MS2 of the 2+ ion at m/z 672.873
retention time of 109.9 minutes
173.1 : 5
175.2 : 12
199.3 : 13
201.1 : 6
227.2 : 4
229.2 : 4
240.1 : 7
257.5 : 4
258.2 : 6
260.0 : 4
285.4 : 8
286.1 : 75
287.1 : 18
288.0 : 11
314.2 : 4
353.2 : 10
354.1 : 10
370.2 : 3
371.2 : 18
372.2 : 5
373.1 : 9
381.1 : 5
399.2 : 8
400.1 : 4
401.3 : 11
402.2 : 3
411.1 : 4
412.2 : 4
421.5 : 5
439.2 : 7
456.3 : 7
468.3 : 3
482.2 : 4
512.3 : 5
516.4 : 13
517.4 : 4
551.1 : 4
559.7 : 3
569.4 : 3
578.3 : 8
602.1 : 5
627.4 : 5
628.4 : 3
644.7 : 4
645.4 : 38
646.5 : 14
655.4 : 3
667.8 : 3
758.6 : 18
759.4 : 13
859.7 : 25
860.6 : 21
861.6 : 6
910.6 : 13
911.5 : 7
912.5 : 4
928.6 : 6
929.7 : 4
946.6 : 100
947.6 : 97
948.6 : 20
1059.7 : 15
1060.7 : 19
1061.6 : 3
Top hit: GDLISTLEDLLR 0.99
PTMs: none; Theoretical neutral mass: 1343.7296 Da; Matched intensity: 49%; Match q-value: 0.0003; Precursor neutral mass: 1343.731 Da; Order taken from the database: G1-D2
Peak assignments:
173.1 : 5 b2
175.2 : 12 y1
199.3 : 13 unassigned
201.1 : 6 unassigned
227.2 : 4 unassigned
229.2 : 4 unassigned
240.1 : 7 unassigned
257.5 : 4 unassigned
258.2 : 6 a3
260.0 : 4 unassigned
285.4 : 8 unassigned
286.1 : 75 b3
287.1 : 18 unassigned
288.0 : 11 unassigned
314.2 : 4 unassigned
353.2 : 10 unassigned
354.1 : 10 unassigned
370.2 : 3 unassigned
371.2 : 18 a4
372.2 : 5 unassigned
373.1 : 9 unassigned
381.1 : 5 unassigned
399.2 : 8 b4
400.1 : 4 unassigned
401.3 : 11 y3
402.2 : 3 y3 iso1
411.1 : 4 unassigned
412.2 : 4 unassigned
421.5 : 5 unassigned
439.2 : 7 unassigned
456.3 : 7 unassigned
468.3 : 3 b5-H2O
482.2 : 4 unassigned
512.3 : 5 unassigned
516.4 : 13 y4
517.4 : 4 y4 iso1
551.1 : 4 unassigned
559.7 : 3 unassigned
569.4 : 3 b6-H2O
578.3 : 8 unassigned
602.1 : 5 unassigned
627.4 : 5 y5-H2O
628.4 : 3 unassigned
644.7 : 4 unassigned
645.4 : 38 y5
646.5 : 14 y5 iso1
655.4 : 3 unassigned
667.8 : 3 unassigned
758.6 : 18 y6
759.4 : 13 unassigned
859.7 : 25 y7
860.6 : 21 unassigned
861.6 : 6 unassigned
910.6 : 13 unassigned
911.5 : 7 unassigned
912.5 : 4 unassigned
928.6 : 6 y8-H2O
929.7 : 4 y8-H2O iso1
946.6 : 100 y8
947.6 : 97 unassigned
948.6 : 20 unassigned
1059.7 : 15 y9
1060.7 : 19 unassigned
1061.6 : 3 unassigned

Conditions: The sample is from Methylorubrum extorquens PA1. Sample details: strain: PA1; material: bacterial cells. Peptides were generated by digestion with trypsin. Acquired on Orbitrap Fusion with HCD. Fragments were measured at unit resolution, so match them within 0.5 m/z.